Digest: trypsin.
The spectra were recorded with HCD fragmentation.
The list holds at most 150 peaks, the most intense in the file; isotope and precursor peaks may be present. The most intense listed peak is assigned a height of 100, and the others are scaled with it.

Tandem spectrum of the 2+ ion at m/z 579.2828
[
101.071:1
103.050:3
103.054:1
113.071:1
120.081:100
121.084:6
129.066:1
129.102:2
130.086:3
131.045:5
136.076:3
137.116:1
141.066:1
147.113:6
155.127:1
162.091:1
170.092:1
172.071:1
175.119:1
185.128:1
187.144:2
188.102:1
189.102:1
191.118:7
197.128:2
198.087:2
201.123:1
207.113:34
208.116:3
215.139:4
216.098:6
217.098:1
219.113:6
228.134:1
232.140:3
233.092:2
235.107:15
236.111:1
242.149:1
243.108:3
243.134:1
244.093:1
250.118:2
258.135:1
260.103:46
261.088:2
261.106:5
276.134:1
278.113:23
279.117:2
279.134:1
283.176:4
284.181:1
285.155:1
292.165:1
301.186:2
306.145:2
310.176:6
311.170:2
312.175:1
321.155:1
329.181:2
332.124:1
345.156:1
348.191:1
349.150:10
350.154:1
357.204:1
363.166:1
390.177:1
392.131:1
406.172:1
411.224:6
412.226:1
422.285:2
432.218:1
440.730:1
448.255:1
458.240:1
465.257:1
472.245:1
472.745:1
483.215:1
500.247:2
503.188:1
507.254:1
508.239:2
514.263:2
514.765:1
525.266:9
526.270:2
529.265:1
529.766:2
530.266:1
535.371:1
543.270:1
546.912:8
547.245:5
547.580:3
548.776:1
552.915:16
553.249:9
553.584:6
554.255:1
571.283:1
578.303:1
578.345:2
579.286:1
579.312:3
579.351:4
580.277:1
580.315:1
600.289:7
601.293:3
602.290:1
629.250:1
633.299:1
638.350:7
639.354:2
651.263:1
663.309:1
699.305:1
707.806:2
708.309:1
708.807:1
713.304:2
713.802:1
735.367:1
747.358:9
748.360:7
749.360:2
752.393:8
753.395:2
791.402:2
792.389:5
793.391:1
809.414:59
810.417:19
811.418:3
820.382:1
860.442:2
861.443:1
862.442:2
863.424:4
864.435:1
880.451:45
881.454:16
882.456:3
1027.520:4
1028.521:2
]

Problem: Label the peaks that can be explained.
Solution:
y1: 147.11
y2: 310.18
y3: 411.22
y4: 525.27
y5: 638.35
y6: 752.39
y7: 809.41
y8: 880.45
y8^2: 440.73
y9: 1027.52
y9^2: 514.26
b1: 131.05
b2: 278.11
b3: 349.15
b4: 406.17
b6: 633.30
y1-H2O: 129.10
y1-NH3: 130.09
y2-H2O: 292.17
y4-H2O: 507.25
y4-NH3: 508.24
y6-NH3: 735.37
y7-H2O: 791.40
y7-NH3: 792.39
y8-H2O: 862.44
y8-NH3: 863.42
y8-NH3^2: 432.22
b2-H2O: 260.10
b5-NH3: 503.19
a1: 103.05
a2: 250.12
a3: 321.16
p^2: 579.29
int. AG-CO: 101.07
int. AG: 129.07
int. GN: 172.07
int. NT-CO: 188.10
int. FA-CO: 191.12
int. NT-H2O: 198.09
int. NT: 216.10
int. FA: 219.11
int. NL: 228.13
int. AGN: 243.11
int. FAG: 276.13
int. GNL: 285.16
int. LNT-H2O: 311.17
int. LNT: 329.18
int. FAGN: 390.18
Imm-F: 120.08
Imm-Y: 136.08
Imm-F iso1: 121.08
b2-H2O iso1: 261.11
b2 iso1: 279.12
int. LNT-H2O iso1: 312.18
b3 iso1: 350.15
y3 iso1: 412.23
y9^2 iso1: 514.77
y4 iso1: 526.27
y5 iso1: 639.35
y6 iso1: 753.40
y7-NH3 iso1: 793.39
y7 iso1: 810.42
y7 iso2: 811.42
y8-NH3 iso1: 864.44
y8 iso1: 881.45
y8 iso2: 882.46
y9 iso1: 1028.52

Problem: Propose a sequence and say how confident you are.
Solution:
1. [+43.0058]-SFAGNLNTYK 99%